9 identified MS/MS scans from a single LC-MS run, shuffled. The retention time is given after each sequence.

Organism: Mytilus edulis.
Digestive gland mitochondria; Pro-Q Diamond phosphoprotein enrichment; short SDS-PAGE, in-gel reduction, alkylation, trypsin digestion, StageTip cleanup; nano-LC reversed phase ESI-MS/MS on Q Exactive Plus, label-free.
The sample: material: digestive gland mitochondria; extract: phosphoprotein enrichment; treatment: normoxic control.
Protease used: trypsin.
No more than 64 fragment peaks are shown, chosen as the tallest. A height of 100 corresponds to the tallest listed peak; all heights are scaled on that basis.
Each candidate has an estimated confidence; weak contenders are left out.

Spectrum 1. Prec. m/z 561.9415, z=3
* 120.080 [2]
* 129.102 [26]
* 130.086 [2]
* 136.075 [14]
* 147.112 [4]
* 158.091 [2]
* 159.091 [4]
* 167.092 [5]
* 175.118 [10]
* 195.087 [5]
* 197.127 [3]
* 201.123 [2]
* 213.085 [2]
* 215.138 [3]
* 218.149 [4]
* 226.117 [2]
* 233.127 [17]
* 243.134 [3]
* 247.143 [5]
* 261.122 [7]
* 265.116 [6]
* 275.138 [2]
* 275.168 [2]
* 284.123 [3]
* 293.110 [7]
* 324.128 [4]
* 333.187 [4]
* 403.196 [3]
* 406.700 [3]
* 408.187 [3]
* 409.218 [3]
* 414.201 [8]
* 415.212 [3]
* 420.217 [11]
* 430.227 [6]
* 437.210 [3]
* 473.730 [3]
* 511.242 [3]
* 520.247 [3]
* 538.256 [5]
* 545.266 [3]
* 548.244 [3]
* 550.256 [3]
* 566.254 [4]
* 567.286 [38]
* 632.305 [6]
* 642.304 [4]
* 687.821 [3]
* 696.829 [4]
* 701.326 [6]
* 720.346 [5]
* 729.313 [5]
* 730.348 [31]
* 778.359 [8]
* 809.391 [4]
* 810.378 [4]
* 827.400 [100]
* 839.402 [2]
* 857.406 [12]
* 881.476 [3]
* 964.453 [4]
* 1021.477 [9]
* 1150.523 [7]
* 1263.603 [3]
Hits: {"KYELEGHPYFSSAR": 0.99}
Labelled peaks:
* 120.080 [2] = Imm-F
* 129.102 [26] = ?
* 130.086 [2] = ?
* 136.075 [14] = Imm-Y
* 147.112 [4] = ?
* 158.091 [2] = y1-NH3
* 159.091 [4] = ?
* 167.092 [5] = int(GH-CO)
* 175.118 [10] = y1
* 195.087 [5] = int(GH)
* 197.127 [3] = ?
* 201.123 [2] = ?
* 213.085 [2] = ?
* 215.138 [3] = int(EL-CO)
* 218.149 [4] = ?
* 226.117 [2] = ?
* 233.127 [17] = int(PY-CO)
* 243.134 [3] = int(EL)
* 247.143 [5] = ?
* 261.122 [7] = int(PY)
* 265.116 [6] = int(YE-CO)
* 275.138 [2] = b2-NH3
* 275.168 [2] = ?
* 284.123 [3] = ?
* 293.110 [7] = int(YE)
* 324.128 [4] = int(EGH)
* 333.187 [4] = y3
* 403.196 [3] = b3-H2O
* 406.700 [3] = ?
* 408.187 [3] = int(PYF)
* 409.218 [3] = ?
* 414.201 [8] = y7++
* 415.212 [3] = ?
* 420.217 [11] = y4
* 430.227 [6] = ?
* 437.210 [3] = int(LEGH)
* 473.730 [3] = y8-H2O++
* 511.242 [3] = y9++
* 520.247 [3] = ?
* 538.256 [5] = ?
* 545.266 [3] = ?
* 548.244 [3] = ?
* 550.256 [3] = y5-NH3
* 566.254 [4] = ?
* 567.286 [38] = y5
* 632.305 [6] = y11++
* 642.304 [4] = ?
* 687.821 [3] = y12-H2O++
* 696.829 [4] = y12++
* 701.326 [6] = ?
* 720.346 [5] = b6
* 729.313 [5] = ?
* 730.348 [31] = y6
* 778.359 [8] = y13++
* 809.391 [4] = y7-H2O
* 810.378 [4] = y7-NH3
* 827.400 [100] = y7
* 839.402 [2] = b7-H2O
* 857.406 [12] = b7
* 881.476 [3] = ?
* 964.453 [4] = y8
* 1021.477 [9] = y9
* 1150.523 [7] = y10
* 1263.603 [3] = y11
RT (min): 54.5

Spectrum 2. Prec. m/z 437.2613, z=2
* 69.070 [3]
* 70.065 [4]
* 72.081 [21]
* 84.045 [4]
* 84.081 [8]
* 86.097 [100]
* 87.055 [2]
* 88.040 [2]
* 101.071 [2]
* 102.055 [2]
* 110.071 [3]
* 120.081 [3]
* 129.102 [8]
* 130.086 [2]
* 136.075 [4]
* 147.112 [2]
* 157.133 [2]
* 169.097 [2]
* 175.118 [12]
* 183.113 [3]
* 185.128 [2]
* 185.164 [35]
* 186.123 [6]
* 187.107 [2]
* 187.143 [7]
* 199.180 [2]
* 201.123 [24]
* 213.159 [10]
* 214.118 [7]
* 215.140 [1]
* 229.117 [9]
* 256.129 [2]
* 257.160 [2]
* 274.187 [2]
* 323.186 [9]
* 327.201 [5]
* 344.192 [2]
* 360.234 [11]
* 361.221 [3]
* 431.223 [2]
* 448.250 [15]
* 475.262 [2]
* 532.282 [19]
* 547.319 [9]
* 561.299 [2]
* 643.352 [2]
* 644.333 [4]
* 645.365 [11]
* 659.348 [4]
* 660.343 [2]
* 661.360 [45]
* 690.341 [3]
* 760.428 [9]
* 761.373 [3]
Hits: {"IVNVSSVR": 0.99}
Labelled peaks:
* 69.070 [3] = ?
* 70.065 [4] = ?
* 72.081 [21] = Imm-V
* 84.045 [4] = ?
* 84.081 [8] = ?
* 86.097 [100] = Imm-L/I
* 87.055 [2] = Imm-N
* 88.040 [2] = ?
* 101.071 [2] = ?
* 102.055 [2] = ?
* 110.071 [3] = ?
* 120.081 [3] = ?
* 129.102 [8] = ?
* 130.086 [2] = ?
* 136.075 [4] = ?
* 147.112 [2] = ?
* 157.133 [2] = ?
* 169.097 [2] = int(VS-H2O)
* 175.118 [12] = y1
* 183.113 [3] = ?
* 185.128 [2] = ?
* 185.164 [35] = a2
* 186.123 [6] = int(VN-CO)
* 187.107 [2] = int(VS)
* 187.143 [7] = ?
* 199.180 [2] = ?
* 201.123 [24] = ?
* 213.159 [10] = b2
* 214.118 [7] = int(VN)
* 215.140 [1] = ?
* 229.117 [9] = ?
* 256.129 [2] = ?
* 257.160 [2] = y2-NH3
* 274.187 [2] = y2
* 323.186 [9] = ?
* 327.201 [5] = b3
* 344.192 [2] = y3-NH3
* 360.234 [11] = ?
* 361.221 [3] = y3
* 431.223 [2] = y4-NH3
* 448.250 [15] = y4
* 475.262 [2] = ?
* 532.282 [19] = ?
* 547.319 [9] = y5
* 561.299 [2] = ?
* 643.352 [2] = y6-H2O
* 644.333 [4] = y6-NH3
* 645.365 [11] = ?
* 659.348 [4] = ?
* 660.343 [2] = ?
* 661.360 [45] = y6
* 690.341 [3] = ?
* 760.428 [9] = y7
* 761.373 [3] = ?
RT (min): 33.7

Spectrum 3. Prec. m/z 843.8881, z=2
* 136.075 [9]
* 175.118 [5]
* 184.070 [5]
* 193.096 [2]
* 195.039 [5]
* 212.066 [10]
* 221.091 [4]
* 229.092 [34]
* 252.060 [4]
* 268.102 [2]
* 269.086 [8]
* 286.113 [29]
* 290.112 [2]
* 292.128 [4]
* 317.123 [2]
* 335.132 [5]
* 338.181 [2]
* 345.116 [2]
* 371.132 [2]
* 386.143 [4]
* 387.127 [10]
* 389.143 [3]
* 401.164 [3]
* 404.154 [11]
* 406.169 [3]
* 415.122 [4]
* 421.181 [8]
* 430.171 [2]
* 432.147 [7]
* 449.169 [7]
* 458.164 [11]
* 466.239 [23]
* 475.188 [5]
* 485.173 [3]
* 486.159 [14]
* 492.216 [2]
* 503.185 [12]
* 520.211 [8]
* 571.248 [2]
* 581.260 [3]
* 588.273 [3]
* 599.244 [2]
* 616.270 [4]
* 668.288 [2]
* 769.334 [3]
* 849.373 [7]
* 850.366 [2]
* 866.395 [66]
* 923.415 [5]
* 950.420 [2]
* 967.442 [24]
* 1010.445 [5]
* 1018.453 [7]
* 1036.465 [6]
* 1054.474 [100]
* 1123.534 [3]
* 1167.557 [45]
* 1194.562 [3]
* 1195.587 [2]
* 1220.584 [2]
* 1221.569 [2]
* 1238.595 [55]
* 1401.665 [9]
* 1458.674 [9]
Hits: {"NNGYAISTPTSDQYR": 0.99}
Labelled peaks:
* 136.075 [9] = Imm-Y
* 175.118 [5] = y1
* 184.070 [5] = ?
* 193.096 [2] = int(GY-CO)
* 195.039 [5] = ?
* 212.066 [10] = b2-NH3
* 221.091 [4] = int(GY)
* 229.092 [34] = b2
* 252.060 [4] = ?
* 268.102 [2] = b3-H2O
* 269.086 [8] = b3-NH3
* 286.113 [29] = b3
* 290.112 [2] = ?
* 292.128 [4] = int(QY)
* 317.123 [2] = ?
* 335.132 [5] = int(NGY)
* 338.181 [2] = y2
* 345.116 [2] = ?
* 371.132 [2] = ?
* 386.143 [4] = ?
* 387.127 [10] = ?
* 389.143 [3] = ?
* 401.164 [3] = int(PTSD)
* 404.154 [11] = ?
* 406.169 [3] = int(NGYA)
* 415.122 [4] = ?
* 421.181 [8] = ?
* 430.171 [2] = ?
* 432.147 [7] = b4-NH3
* 449.169 [7] = ?
* 458.164 [11] = ?
* 466.239 [23] = y3
* 475.188 [5] = ?
* 485.173 [3] = ?
* 486.159 [14] = ?
* 492.216 [2] = a5
* 503.185 [12] = b5-NH3
* 520.211 [8] = b5
* 571.248 [2] = ?
* 581.260 [3] = y4
* 588.273 [3] = ?
* 599.244 [2] = ?
* 616.270 [4] = b6-NH3
* 668.288 [2] = ?
* 769.334 [3] = ?
* 849.373 [7] = y7-NH3
* 850.366 [2] = ?
* 866.395 [66] = y7
* 923.415 [5] = ?
* 950.420 [2] = y8-NH3
* 967.442 [24] = y8
* 1010.445 [5] = ?
* 1018.453 [7] = ?
* 1036.465 [6] = y9-H2O
* 1054.474 [100] = y9
* 1123.534 [3] = ?
* 1167.557 [45] = y10
* 1194.562 [3] = ?
* 1195.587 [2] = ?
* 1220.584 [2] = y11-H2O
* 1221.569 [2] = y11-NH3
* 1238.595 [55] = y11
* 1401.665 [9] = y12
* 1458.674 [9] = y13
RT (min): 61.5

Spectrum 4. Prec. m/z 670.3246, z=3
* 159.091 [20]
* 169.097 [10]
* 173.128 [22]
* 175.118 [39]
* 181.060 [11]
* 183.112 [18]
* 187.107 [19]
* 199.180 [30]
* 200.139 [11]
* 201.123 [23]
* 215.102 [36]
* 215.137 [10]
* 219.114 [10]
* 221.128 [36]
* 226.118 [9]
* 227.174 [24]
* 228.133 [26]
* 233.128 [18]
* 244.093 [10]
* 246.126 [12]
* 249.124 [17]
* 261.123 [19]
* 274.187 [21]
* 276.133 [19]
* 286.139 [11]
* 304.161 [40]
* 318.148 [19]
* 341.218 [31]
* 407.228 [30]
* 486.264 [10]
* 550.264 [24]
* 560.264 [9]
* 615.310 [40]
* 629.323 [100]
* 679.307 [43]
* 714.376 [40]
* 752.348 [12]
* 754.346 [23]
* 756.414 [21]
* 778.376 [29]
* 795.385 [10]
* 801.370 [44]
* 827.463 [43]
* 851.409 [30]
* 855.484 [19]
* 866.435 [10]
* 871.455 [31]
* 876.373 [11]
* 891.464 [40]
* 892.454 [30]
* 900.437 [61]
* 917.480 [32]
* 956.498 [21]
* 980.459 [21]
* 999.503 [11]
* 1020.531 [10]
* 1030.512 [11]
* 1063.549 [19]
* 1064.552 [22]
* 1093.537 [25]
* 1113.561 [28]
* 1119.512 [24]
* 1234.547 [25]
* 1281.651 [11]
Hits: {"VDAADKEM[Oxidation]LELVEM[Oxidation]EVR": 0.99}
Labelled peaks:
* 159.091 [20] = ?
* 169.097 [10] = ?
* 173.128 [22] = ?
* 175.118 [39] = y1
* 181.060 [11] = ?
* 183.112 [18] = ?
* 187.107 [19] = a2
* 199.180 [30] = ?
* 200.139 [11] = ?
* 201.123 [23] = ?
* 215.102 [36] = b2
* 215.137 [10] = ?
* 219.114 [10] = ?
* 221.128 [36] = ?
* 226.118 [9] = ?
* 227.174 [24] = ?
* 228.133 [26] = ?
* 233.128 [18] = ?
* 244.093 [10] = ?
* 246.126 [12] = ?
* 249.124 [17] = ?
* 261.123 [19] = ?
* 274.187 [21] = y2
* 276.133 [19] = ?
* 286.139 [11] = b3
* 304.161 [40] = ?
* 318.148 [19] = ?
* 341.218 [31] = ?
* 407.228 [30] = ?
* 486.264 [10] = y4-CH4SO
* 550.264 [24] = y4
* 560.264 [9] = ?
* 615.310 [40] = y5-CH4SO
* 629.323 [100] = ?
* 679.307 [43] = y5
* 714.376 [40] = y6-CH4SO
* 752.348 [12] = ?
* 754.346 [23] = ?
* 756.414 [21] = ?
* 778.376 [29] = y6
* 795.385 [10] = ?
* 801.370 [44] = ?
* 827.463 [43] = y7-CH4SO
* 851.409 [30] = ?
* 855.484 [19] = ?
* 866.435 [10] = ?
* 871.455 [31] = ?
* 876.373 [11] = b8
* 891.464 [40] = y7
* 892.454 [30] = ?
* 900.437 [61] = ?
* 917.480 [32] = ?
* 956.498 [21] = y8-CH4SO
* 980.459 [21] = ?
* 999.503 [11] = ?
* 1020.531 [10] = ?
* 1030.512 [11] = ?
* 1063.549 [19] = ?
* 1064.552 [22] = ?
* 1093.537 [25] = ?
* 1113.561 [28] = ?
* 1119.512 [24] = ?
* 1234.547 [25] = ?
* 1281.651 [11] = ?
RT (min): 88.3

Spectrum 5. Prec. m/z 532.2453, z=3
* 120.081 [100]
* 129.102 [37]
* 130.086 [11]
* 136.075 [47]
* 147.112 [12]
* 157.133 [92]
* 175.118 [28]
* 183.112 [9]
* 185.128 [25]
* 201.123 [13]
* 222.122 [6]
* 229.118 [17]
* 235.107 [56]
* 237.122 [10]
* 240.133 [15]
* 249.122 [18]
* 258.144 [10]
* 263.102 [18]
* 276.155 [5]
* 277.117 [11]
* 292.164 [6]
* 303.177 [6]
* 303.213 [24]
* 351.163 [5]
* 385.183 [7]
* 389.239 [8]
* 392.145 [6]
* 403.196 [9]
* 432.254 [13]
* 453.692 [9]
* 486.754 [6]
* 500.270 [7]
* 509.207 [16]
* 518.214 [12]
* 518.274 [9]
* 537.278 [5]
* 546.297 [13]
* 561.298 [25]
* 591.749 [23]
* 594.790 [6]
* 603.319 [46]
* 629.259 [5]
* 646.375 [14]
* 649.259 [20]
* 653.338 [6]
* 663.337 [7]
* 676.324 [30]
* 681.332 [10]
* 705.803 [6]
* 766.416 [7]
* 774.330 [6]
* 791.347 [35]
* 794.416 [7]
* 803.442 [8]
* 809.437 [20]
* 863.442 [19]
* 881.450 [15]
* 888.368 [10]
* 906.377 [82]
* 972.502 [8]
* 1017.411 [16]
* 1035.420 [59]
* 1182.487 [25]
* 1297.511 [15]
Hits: {"AILDFEDDDEEKR": 0.99}
Labelled peaks:
* 120.081 [100] = Imm-F
* 129.102 [37] = ?
* 130.086 [11] = ?
* 136.075 [47] = ?
* 147.112 [12] = ?
* 157.133 [92] = a2
* 175.118 [28] = y1
* 183.112 [9] = ?
* 185.128 [25] = b2
* 201.123 [13] = int(LD-CO)
* 222.122 [6] = ?
* 229.118 [17] = int(LD)
* 235.107 [56] = int(DF-CO)
* 237.122 [10] = ?
* 240.133 [15] = int(EK-H2O)
* 249.122 [18] = int(FE-CO)
* 258.144 [10] = int(EK)
* 263.102 [18] = int(DF)
* 276.155 [5] = ?
* 277.117 [11] = int(FE)
* 292.164 [6] = ?
* 303.177 [6] = ?
* 303.213 [24] = y2
* 351.163 [5] = ?
* 385.183 [7] = ?
* 389.239 [8] = ?
* 392.145 [6] = int(DFE)
* 403.196 [9] = ?
* 432.254 [13] = y3
* 453.692 [9] = y7++
* 486.754 [6] = ?
* 500.270 [7] = ?
* 509.207 [16] = y8-H2O++
* 518.214 [12] = y8++
* 518.274 [9] = ?
* 537.278 [5] = ?
* 546.297 [13] = ?
* 561.298 [25] = y4
* 591.749 [23] = y9++
* 594.790 [6] = ?
* 603.319 [46] = ?
* 629.259 [5] = ?
* 646.375 [14] = ?
* 649.259 [20] = y10++
* 653.338 [6] = ?
* 663.337 [7] = ?
* 676.324 [30] = y5
* 681.332 [10] = ?
* 705.803 [6] = y11++
* 766.416 [7] = ?
* 774.330 [6] = y6-NH3
* 791.347 [35] = y6
* 794.416 [7] = ?
* 803.442 [8] = ?
* 809.437 [20] = ?
* 863.442 [19] = ?
* 881.450 [15] = ?
* 888.368 [10] = y7-H2O
* 906.377 [82] = y7
* 972.502 [8] = ?
* 1017.411 [16] = y8-H2O
* 1035.420 [59] = y8
* 1182.487 [25] = y9
* 1297.511 [15] = y10
Probable co-eluting peptide: QKYENEFDTYYKELEK, 4+, precursor 532.50. Ions: y1 147.112, y2 276.155, y3 389.239, y5 646.375, y6 809.437, y7 972.502
RT (min): 83.3

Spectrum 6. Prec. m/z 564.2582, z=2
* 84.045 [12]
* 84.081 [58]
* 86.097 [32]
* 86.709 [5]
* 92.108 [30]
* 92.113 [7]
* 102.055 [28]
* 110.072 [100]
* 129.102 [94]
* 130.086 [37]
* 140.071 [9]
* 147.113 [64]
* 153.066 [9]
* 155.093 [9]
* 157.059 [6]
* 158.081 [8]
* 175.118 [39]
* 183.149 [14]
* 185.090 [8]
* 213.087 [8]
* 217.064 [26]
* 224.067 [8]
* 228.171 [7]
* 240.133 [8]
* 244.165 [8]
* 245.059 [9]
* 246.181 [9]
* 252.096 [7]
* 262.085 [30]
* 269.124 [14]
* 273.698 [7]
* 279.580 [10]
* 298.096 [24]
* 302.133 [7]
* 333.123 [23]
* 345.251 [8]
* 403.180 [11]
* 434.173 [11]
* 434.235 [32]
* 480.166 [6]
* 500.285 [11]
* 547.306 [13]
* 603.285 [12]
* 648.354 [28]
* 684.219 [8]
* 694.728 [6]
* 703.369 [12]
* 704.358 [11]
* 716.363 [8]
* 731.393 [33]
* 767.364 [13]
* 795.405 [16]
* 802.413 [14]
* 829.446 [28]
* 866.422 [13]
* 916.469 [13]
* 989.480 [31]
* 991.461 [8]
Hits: {"M[Oxidation]NAM[Oxidation]TSDVVK": 0.99}
Labelled peaks:
* 84.045 [12] = ?
* 84.081 [58] = Imm-K-NH3
* 86.097 [32] = ?
* 86.709 [5] = ?
* 92.108 [30] = ?
* 92.113 [7] = ?
* 102.055 [28] = ?
* 110.072 [100] = ?
* 129.102 [94] = y1-H2O
* 130.086 [37] = y1-NH3
* 140.071 [9] = ?
* 147.113 [64] = y1
* 153.066 [9] = ?
* 155.093 [9] = ?
* 157.059 [6] = ?
* 158.081 [8] = ?
* 175.118 [39] = ?
* 183.149 [14] = ?
* 185.090 [8] = ?
* 213.087 [8] = ?
* 217.064 [26] = ?
* 224.067 [8] = ?
* 228.171 [7] = y2-H2O
* 240.133 [8] = ?
* 244.165 [8] = ?
* 245.059 [9] = b2-NH3
* 246.181 [9] = y2
* 252.096 [7] = ?
* 262.085 [30] = b2
* 269.124 [14] = b3-CH4SO
* 273.698 [7] = ?
* 279.580 [10] = ?
* 298.096 [24] = ?
* 302.133 [7] = int(SDV)
* 333.123 [23] = b3
* 345.251 [8] = y3
* 403.180 [11] = int(TSDV)
* 434.173 [11] = int(NAM[Oxidation]T)
* 434.235 [32] = ?
* 480.166 [6] = b4
* 500.285 [11] = ?
* 547.306 [13] = y5
* 603.285 [12] = ?
* 648.354 [28] = y6
* 684.219 [8] = ?
* 694.728 [6] = ?
* 703.369 [12] = ?
* 704.358 [11] = ?
* 716.363 [8] = ?
* 731.393 [33] = y7-CH4SO
* 767.364 [13] = ?
* 795.405 [16] = y7
* 802.413 [14] = ?
* 829.446 [28] = ?
* 866.422 [13] = y8
* 916.469 [13] = y9-CH4SO
* 989.480 [31] = ?
* 991.461 [8] = ?
RT (min): 17.7

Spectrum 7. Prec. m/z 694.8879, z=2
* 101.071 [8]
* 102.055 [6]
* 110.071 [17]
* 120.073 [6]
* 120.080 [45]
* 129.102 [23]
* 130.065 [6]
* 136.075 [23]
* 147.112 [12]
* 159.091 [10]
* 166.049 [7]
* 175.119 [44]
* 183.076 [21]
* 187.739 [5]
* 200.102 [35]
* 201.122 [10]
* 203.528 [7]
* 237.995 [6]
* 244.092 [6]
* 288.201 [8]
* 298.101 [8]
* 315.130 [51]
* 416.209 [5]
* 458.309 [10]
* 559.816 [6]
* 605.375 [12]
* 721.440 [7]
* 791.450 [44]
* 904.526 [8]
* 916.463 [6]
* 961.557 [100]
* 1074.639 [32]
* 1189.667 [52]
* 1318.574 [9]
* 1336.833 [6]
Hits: {"AQDIGIWFGILR": 0.99}
Labelled peaks:
* 101.071 [8] = Imm-Q
* 102.055 [6] = ?
* 110.071 [17] = ?
* 120.073 [6] = ?
* 120.080 [45] = Imm-F
* 129.102 [23] = ?
* 130.065 [6] = ?
* 136.075 [23] = ?
* 147.112 [12] = ?
* 159.091 [10] = Imm-W
* 166.049 [7] = ?
* 175.119 [44] = y1
* 183.076 [21] = b2-NH3
* 187.739 [5] = ?
* 200.102 [35] = b2
* 201.122 [10] = ?
* 203.528 [7] = ?
* 237.995 [6] = ?
* 244.092 [6] = int(QD)
* 288.201 [8] = y2
* 298.101 [8] = b3-NH3
* 315.130 [51] = b3
* 416.209 [5] = ?
* 458.309 [10] = y4
* 559.816 [6] = ?
* 605.375 [12] = y5
* 721.440 [7] = ?
* 791.450 [44] = y6
* 904.526 [8] = y7
* 916.463 [6] = ?
* 961.557 [100] = y8
* 1074.639 [32] = y9
* 1189.667 [52] = y10
* 1318.574 [9] = ?
* 1336.833 [6] = ?
RT (min): 142.1

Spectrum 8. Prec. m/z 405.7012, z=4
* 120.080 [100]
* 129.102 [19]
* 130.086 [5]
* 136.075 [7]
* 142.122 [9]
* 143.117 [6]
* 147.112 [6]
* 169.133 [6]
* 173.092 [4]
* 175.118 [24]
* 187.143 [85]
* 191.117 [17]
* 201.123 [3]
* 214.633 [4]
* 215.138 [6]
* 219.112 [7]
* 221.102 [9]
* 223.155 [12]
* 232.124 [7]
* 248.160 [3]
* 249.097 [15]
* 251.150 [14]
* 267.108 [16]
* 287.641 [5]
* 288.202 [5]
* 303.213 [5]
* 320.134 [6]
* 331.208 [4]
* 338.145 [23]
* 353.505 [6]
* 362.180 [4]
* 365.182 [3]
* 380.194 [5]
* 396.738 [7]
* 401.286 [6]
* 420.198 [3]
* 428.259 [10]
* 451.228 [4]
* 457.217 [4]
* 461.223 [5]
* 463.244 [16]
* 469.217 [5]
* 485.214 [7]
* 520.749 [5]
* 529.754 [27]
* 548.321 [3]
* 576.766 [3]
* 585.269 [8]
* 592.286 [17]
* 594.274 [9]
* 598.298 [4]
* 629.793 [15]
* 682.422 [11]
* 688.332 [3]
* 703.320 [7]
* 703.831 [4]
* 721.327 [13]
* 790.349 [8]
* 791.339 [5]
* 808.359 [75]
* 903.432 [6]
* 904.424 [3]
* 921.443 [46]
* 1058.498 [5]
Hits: {"TIFAEHLSEEC[Carbamidomethyl]KR": 0.99}
Labelled peaks:
* 120.080 [100] = Imm-F
* 129.102 [19] = ?
* 130.086 [5] = ?
* 136.075 [7] = ?
* 142.122 [9] = ?
* 143.117 [6] = ?
* 147.112 [6] = ?
* 169.133 [6] = ?
* 173.092 [4] = ?
* 175.118 [24] = y1
* 187.143 [85] = a2
* 191.117 [17] = int(FA-CO)
* 201.123 [3] = int(LS)
* 214.633 [4] = ?
* 215.138 [6] = b2
* 219.112 [7] = int(FA)
* 221.102 [9] = ?
* 223.155 [12] = int(HL-CO)
* 232.124 [7] = y3++
* 248.160 [3] = ?
* 249.097 [15] = int(EH-H2O)
* 251.150 [14] = int(HL)
* 267.108 [16] = int(EH)
* 287.641 [5] = y4-H2O++
* 288.202 [5] = ?
* 303.213 [5] = y2
* 320.134 [6] = int(AEH-H2O)
* 331.208 [4] = ?
* 338.145 [23] = int(AEH)
* 353.505 [6] = y8+++
* 362.180 [4] = int(EHL-H2O)
* 365.182 [3] = ?
* 380.194 [5] = int(EHL)
* 396.738 [7] = ?
* 401.286 [6] = ?
* 420.198 [3] = y10+++
* 428.259 [10] = ?
* 451.228 [4] = int(AEHL)
* 457.217 [4] = ?
* 461.223 [5] = y7++
* 463.244 [16] = y3
* 469.217 [5] = y11+++
* 485.214 [7] = int(FAEH)
* 520.749 [5] = y8-H2O++
* 529.754 [27] = y8++
* 548.321 [3] = ?
* 576.766 [3] = ?
* 585.269 [8] = y9-H2O++
* 592.286 [17] = y4
* 594.274 [9] = y9++
* 598.298 [4] = ?
* 629.793 [15] = y10++
* 682.422 [11] = ?
* 688.332 [3] = ?
* 703.320 [7] = ?
* 703.831 [4] = ?
* 721.327 [13] = y5
* 790.349 [8] = y6-H2O
* 791.339 [5] = y6-NH3
* 808.359 [75] = y6
* 903.432 [6] = y7-H2O
* 904.424 [3] = y7-NH3
* 921.443 [46] = y7
* 1058.498 [5] = y8
RT (min): 47.7

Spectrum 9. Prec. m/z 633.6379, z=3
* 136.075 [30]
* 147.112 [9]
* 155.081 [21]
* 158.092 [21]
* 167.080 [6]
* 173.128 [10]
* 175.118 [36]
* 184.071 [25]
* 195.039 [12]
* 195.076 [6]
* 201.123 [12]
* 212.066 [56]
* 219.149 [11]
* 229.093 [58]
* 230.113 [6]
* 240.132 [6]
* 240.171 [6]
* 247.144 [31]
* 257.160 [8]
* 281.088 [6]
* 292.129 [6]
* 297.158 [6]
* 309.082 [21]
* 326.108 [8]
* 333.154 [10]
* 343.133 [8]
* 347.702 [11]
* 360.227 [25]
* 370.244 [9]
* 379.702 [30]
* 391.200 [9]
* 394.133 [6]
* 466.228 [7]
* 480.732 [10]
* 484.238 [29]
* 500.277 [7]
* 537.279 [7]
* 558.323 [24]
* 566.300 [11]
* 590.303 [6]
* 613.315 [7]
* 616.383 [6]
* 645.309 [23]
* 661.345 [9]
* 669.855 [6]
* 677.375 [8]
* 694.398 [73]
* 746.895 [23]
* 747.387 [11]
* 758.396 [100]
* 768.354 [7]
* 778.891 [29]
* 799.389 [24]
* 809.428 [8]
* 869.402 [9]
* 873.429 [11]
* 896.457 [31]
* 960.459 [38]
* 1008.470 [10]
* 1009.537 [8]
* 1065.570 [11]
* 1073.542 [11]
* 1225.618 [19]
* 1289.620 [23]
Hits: {"NNNPGITDLSDPNRPM[Oxidation]K": 0.99}
Labelled peaks:
* 136.075 [30] = ?
* 147.112 [9] = y1
* 155.081 [21] = ?
* 158.092 [21] = ?
* 167.080 [6] = ?
* 173.128 [10] = ?
* 175.118 [36] = ?
* 184.071 [25] = ?
* 195.039 [12] = ?
* 195.076 [6] = ?
* 201.123 [12] = ?
* 212.066 [56] = b2-NH3
* 219.149 [11] = ?
* 229.093 [58] = b2
* 230.113 [6] = ?
* 240.132 [6] = ?
* 240.171 [6] = ?
* 247.144 [31] = ?
* 257.160 [8] = ?
* 281.088 [6] = ?
* 292.129 [6] = ?
* 297.158 [6] = ?
* 309.082 [21] = ?
* 326.108 [8] = b3-NH3
* 333.154 [10] = ?
* 343.133 [8] = b3
* 347.702 [11] = y6-CH4SO++
* 360.227 [25] = ?
* 370.244 [9] = ?
* 379.702 [30] = y6++
* 391.200 [9] = y3
* 394.133 [6] = ?
* 466.228 [7] = ?
* 480.732 [10] = y8++
* 484.238 [29] = int(PGITD)
* 500.277 [7] = ?
* 537.279 [7] = y9++
* 558.323 [24] = ?
* 566.300 [11] = ?
* 590.303 [6] = ?
* 613.315 [7] = y11-CH4SO++
* 616.383 [6] = ?
* 645.309 [23] = y11++
* 661.345 [9] = y5
* 669.855 [6] = ?
* 677.375 [8] = ?
* 694.398 [73] = y6-CH4SO
* 746.895 [23] = y14-CH4SO++
* 747.387 [11] = ?
* 758.396 [100] = y6
* 768.354 [7] = ?
* 778.891 [29] = y14++
* 799.389 [24] = ?
* 809.428 [8] = y7-CH4SO
* 869.402 [9] = ?
* 873.429 [11] = y7
* 896.457 [31] = y8-CH4SO
* 960.459 [38] = y8
* 1008.470 [10] = b10-H2O
* 1009.537 [8] = y9-CH4SO
* 1065.570 [11] = ?
* 1073.542 [11] = y9
* 1225.618 [19] = y11-CH4SO
* 1289.620 [23] = y11
RT (min): 50.1